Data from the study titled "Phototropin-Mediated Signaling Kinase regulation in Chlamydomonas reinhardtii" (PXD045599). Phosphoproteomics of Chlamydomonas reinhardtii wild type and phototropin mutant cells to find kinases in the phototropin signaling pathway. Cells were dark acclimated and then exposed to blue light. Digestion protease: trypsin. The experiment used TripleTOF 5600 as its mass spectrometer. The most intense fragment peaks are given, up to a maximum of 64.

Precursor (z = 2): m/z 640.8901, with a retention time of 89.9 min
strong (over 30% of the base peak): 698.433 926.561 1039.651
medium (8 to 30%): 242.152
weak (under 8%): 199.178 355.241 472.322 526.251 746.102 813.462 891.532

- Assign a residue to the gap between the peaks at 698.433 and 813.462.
  The residue matching the gap of 115.029 is aspartate (D), residue mass 115.027.

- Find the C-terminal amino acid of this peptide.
  R = arginine.

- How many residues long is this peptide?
  11 residues.

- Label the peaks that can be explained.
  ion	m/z
y6+	698.433
y7+	813.462
b2+	242.152
b3+	355.241

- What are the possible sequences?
  1) LQLLDPEALLR - very high, 99%

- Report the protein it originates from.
  Uncharacterized protein (CHLRE_07g325730v5, A0A2K3DJF5), residues 892 to 902.

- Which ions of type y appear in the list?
  y6 and y7.

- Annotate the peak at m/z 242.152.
  m/z 242.152 is labelled b2+, which refers to the first 2 residues (LQ), charge 1+.